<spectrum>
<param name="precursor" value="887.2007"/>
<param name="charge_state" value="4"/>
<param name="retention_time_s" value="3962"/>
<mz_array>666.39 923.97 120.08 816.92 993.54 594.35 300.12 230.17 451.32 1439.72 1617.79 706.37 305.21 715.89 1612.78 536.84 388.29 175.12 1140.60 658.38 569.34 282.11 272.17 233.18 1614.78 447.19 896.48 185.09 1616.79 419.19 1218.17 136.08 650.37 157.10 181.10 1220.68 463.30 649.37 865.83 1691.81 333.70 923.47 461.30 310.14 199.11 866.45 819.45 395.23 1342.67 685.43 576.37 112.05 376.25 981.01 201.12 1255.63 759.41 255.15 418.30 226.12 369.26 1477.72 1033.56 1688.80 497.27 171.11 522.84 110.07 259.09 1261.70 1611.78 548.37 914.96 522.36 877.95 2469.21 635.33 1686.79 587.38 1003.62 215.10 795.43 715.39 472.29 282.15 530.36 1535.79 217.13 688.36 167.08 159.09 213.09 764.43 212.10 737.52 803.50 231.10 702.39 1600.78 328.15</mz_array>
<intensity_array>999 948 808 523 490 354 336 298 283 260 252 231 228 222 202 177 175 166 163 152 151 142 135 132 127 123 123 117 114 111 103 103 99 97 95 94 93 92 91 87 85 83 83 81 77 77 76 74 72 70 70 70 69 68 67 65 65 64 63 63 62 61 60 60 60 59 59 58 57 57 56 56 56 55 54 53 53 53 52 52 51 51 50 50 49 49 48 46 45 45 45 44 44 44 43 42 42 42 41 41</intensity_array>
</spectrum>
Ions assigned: imm. F 120.08; int PS-CO 157.10; int PS-H2O 167.08; int PT-CO 171.11; y1 175.12; int PT-H2O 181.10; int PS 185.09; int PT 199.11; int SL 201.12; int TE-H2O 213.09; int DV 215.10; int TE 231.10; y2-NH3 255.15; y2 272.17; int PSD-H2O 282.11; int PPS 282.15; int PSD 300.12; cleaved tag 305.21; int PTE-H2O 310.14; int PTE 328.15; y6^2 333.70; b1^2 369.26; int PPSL 395.23; int FPSD 447.19; b3^2 463.30; y4 472.29; y9^2 497.27; b4^2 536.84; y5 569.34; b5^2 594.35; y6-NH3 649.37; b6^2 658.38; y6 666.39; b7^2 715.89; b1 737.52; b8^2 759.41; y7 795.43; b9^2 816.92; b10^2 866.45; y8 896.48; b11-H2O^2 914.96; b11^2 923.97; y9 993.54; y10 1140.60; y11 1255.63; y12 1342.67; y13 1439.72
Candidate sequences:
  [TMTpro]-K[TMTpro]TSFDQDSDVDIFPSDFPTEPPSLPR [confident]
Elemental formula: C147[13C]14H243N33[15N]4O52
Theoretical neutral mass: 3544.7859 Da
Explained intensity: 64%
Cleavages seen: 22 of 25
Protein: DNA topoisomerase 2-beta (TOP2B, Q02880)
Protein positions: 1574-1599
Species: Homo sapiens

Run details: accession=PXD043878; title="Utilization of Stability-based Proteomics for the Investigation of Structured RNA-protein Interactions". The sample was prepared from Homo sapiens. Recorded for this sample: strain: LNCaP; material: nuclear lysate. Protein digestion was performed with trypsin. How were the spectra acquired? On Orbitrap Exploris 480, using HCD.